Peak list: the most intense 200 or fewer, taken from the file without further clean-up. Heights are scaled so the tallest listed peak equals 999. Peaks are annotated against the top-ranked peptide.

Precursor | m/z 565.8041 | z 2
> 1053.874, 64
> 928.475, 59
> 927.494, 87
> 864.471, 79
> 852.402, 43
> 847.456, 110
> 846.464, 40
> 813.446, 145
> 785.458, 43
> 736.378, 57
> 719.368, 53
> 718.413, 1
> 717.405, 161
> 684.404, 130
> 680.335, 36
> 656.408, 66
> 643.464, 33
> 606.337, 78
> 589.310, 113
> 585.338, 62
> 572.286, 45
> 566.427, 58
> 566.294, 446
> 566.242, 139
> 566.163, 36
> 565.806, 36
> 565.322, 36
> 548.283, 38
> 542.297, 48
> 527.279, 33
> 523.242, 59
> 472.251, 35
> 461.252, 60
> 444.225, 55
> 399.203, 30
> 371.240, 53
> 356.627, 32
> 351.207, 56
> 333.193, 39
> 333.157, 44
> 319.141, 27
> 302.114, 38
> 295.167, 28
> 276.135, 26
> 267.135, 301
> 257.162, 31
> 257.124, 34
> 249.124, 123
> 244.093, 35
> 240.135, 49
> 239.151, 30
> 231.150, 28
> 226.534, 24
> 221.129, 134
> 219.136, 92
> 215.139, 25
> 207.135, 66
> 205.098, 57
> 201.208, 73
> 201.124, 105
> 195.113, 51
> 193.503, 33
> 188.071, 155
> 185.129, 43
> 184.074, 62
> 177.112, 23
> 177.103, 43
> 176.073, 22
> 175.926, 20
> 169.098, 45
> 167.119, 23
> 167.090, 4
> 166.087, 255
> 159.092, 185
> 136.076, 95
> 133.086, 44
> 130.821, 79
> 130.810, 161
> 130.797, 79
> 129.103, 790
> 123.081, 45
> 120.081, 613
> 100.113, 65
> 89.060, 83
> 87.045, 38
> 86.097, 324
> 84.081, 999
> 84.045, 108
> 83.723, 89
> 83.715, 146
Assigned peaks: 84.081 is immonium K-NH3, 120.081 is immonium F, 267.135 is y2, 166.087 is y1, 717.405 is b6, 249.124 is y2-H2O, 589.310 is b5, 847.456 is b7-NH3, 84.045 is immonium Q-NH3, 864.471 is b7, 461.252 is b4, 444.225 is b4-NH3, 542.297 is y4, 169.098 is b2-NH3, 572.286 is b5-NH3, 333.157 is int. GFQ, 846.464 is b7-H2O, 333.193 is b3, 565.806 is precursor²⁺, 167.090 is y1 isotope, 718.413 is b6 isotope
Leading candidate: KGFQQKFTF
Confidence: confident, 99%
Modifications: none | Chemical formula: C55H79N13O13 | Precursor error: +1.4 ppm | Matched intensity: 37% | Backbone bonds with an ion: 6 of 8 | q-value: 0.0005 | Organism: Homo sapiens | Observed mass: 1129.594 Da | Residues the ladder does not order: K1-F3

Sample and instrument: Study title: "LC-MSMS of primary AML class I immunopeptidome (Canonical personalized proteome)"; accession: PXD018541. The analysed material came from Homo sapiens. Sample conditions: material: leukemic blasts; clinical group: acute myeloid leukemia; extract: MHC class I peptides. Which protease was used? None; the peptides were measured undigested. The mass spectrometer used for acquisition was Q Exactive HF.